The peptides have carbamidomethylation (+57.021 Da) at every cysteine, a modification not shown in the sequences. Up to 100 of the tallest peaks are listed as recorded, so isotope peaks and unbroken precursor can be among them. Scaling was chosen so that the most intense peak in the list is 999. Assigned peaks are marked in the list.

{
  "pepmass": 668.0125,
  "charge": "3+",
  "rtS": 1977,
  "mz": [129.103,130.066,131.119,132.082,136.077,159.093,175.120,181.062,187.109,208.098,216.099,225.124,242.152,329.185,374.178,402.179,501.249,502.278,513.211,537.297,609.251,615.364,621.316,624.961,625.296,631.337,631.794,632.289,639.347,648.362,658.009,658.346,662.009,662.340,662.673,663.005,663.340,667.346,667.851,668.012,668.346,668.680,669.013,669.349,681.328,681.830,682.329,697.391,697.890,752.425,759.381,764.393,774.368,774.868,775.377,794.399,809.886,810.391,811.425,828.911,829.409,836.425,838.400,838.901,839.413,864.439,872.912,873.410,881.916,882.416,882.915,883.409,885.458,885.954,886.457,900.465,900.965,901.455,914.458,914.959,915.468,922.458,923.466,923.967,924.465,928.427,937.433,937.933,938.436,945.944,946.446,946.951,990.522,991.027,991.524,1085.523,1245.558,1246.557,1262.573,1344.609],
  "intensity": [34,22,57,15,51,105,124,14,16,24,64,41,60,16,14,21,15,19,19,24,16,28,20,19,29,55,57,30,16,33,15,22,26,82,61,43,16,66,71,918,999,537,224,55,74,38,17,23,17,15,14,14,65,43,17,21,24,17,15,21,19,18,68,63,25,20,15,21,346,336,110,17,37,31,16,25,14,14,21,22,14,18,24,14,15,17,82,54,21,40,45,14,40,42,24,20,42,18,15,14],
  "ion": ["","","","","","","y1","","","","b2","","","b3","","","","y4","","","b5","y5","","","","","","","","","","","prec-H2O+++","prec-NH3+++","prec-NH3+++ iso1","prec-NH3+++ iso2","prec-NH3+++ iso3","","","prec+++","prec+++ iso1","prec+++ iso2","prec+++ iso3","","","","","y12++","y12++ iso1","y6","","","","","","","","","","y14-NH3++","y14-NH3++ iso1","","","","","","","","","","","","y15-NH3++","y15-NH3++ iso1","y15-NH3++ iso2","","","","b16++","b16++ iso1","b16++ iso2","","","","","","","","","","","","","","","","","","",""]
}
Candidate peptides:
1) SQLEEGREVLSHLQAQR, carrying a sodium ion in place of a proton (+21.982 Da) at an undetermined site (90%)
From protein: Filensin (BFSP1, Q12934)
Position in protein: 223-239

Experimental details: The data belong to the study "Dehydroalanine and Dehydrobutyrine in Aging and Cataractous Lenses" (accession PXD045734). Taxon: Homo sapiens. Proteolysis: trypsin. The instrument was Q Exactive, and the fragmentation method was HCD.